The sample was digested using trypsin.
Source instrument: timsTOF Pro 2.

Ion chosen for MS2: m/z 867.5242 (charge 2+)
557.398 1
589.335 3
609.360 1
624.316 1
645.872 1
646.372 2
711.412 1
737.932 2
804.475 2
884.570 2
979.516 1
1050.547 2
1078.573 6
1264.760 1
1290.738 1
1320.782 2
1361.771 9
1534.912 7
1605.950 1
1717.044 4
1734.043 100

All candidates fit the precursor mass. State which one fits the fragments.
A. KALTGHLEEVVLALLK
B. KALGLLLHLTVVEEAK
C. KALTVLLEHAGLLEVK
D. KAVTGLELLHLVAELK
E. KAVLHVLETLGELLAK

Answer: A
A count of matched b and y ions gives 12 for A, 3 for B, 4 for C, 3 for D and 4 for E.

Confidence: 99%
Peak labels: 557.398 y5, 589.335 b11++, 645.872 b12++, 711.412 y13++, 737.932 b14++, 884.570 y8, 979.516 b9, 1290.738 b12, 1320.782 y12, 1361.771 b13, 1534.912 y14, 1605.950 y15, 1734.043 parent